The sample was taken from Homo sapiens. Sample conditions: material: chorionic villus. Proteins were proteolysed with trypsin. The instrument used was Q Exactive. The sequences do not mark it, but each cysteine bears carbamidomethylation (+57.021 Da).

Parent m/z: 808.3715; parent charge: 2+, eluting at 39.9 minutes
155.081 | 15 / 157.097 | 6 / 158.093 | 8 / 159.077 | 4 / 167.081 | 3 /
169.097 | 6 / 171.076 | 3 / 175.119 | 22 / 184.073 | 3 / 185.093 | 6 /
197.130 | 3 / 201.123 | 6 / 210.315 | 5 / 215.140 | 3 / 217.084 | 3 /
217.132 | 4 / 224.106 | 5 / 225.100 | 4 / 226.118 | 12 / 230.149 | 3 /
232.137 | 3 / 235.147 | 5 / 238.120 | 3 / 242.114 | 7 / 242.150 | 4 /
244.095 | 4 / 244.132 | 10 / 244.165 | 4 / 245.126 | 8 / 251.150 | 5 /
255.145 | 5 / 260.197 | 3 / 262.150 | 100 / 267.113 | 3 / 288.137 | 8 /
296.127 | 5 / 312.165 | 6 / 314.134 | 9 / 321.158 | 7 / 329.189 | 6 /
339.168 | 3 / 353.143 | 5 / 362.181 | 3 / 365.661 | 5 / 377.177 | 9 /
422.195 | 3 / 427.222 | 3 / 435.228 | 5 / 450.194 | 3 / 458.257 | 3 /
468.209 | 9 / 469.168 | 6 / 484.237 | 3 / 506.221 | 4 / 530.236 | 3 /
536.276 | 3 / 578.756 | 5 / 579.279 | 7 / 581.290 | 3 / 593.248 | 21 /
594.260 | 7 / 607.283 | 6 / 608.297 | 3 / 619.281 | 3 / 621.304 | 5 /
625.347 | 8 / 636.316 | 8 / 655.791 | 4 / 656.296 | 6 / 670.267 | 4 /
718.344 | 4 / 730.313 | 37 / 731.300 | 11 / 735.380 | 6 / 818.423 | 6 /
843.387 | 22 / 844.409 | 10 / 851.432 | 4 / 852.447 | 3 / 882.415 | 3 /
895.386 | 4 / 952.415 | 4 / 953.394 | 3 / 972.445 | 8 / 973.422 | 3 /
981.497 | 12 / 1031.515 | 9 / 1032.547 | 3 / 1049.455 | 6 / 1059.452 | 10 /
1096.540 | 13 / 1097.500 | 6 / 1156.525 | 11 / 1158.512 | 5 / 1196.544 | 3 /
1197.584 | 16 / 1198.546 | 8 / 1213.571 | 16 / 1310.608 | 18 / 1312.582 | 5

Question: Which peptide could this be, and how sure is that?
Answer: ASFPGPSELHSEDSR [99%]

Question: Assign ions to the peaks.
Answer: 155.081 (internal-PG) | 157.097 (internal-PS-CO) | 158.093 (y1-NH3) | 159.077 (b2) | 167.081 (internal-PS-H2O) | 175.119 (y1) | 185.093 (internal-PS) | 217.084 (internal-SE) | 225.100 (internal-HS) | 242.114 (internal-GPS) | 245.126 (y2-NH3) | 251.150 (internal-LH) | 262.150 (y2) | 288.137 (b3-H2O) | 314.134 (internal-PSE) | 339.168 (internal-PGPS) | 377.177 (y3) | 422.195 (y7++) | 468.209 (internal-PGPSE) | 469.168 (internal-HSED) | 506.221 (y4) | 530.236 (y9++) | 578.756 (y10++) | 581.290 (internal-PGPSEL) | 593.248 (y5) | 607.283 (y11++) | 655.791 (y12++) | 656.296 (y12++ 13C) | 730.313 (y6) | 843.387 (y7) | 972.445 (y8) | 1059.452 (y9) | 1156.525 (y10) | 1310.608 (y12)

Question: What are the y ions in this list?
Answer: y1, y2, y3, y4, y5, y6, y7, y8, y9, y10, y11 and y12.

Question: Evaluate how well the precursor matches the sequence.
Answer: The expected m/z is 808.3710, making the error +0.6 ppm.

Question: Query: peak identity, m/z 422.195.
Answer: At m/z 422.195 the ion is y7++, which denotes the last 7 residues (LHSEDSR), charge 2+.

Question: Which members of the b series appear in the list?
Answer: b2.